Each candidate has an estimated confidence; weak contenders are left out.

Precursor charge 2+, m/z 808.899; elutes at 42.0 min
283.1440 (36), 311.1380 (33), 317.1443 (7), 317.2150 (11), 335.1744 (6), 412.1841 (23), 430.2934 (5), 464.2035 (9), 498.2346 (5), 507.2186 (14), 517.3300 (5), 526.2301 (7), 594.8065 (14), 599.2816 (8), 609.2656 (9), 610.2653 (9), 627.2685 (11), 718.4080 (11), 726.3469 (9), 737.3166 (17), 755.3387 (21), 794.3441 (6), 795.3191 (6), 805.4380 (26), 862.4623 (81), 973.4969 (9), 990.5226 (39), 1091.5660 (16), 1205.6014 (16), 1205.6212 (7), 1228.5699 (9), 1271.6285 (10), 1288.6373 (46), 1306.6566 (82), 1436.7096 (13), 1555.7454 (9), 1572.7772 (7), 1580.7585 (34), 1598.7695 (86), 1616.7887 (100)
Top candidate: YFTNTQGSNSSIGLK, very strong, 99%
Mods: none | Neutral mass: 1615.783 Da | Order taken from the database: Y1-F2, N9-S10, S11-I12, G13-K15
Fragment ions:
- y3, 317.2150
- y5, 517.3300
- y7, 718.4080
- y8, 805.4380
- y9, 862.4623
- y10, 990.5226
- y11, 1091.5660
- y12, 1205.6212
- y13, 1306.6566
- b2, 311.1380
- b3, 412.1841
- b4, 526.2301
- b5, 627.2685
- b6, 755.3387
- y10-NH3, 973.4969
- y12-NH3++, 594.8065
- y13-H2O, 1288.6373
- y14-NH3, 1436.7096
- b5-H2O, 609.2656
- b6-H2O, 737.3166
- b7-H2O, 794.3441
- b7-NH3, 795.3191
- a2, 283.1440
- a4, 498.2346
- a5, 599.2816
- precursor, 1616.7887
- int. TNT, 317.1443

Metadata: The sample originates from Flavobacterium johnsoniae. Recorded for this sample: medium: CYE medium. The proteins had been digested by trypsin. MS instrument: timsTOF Pro.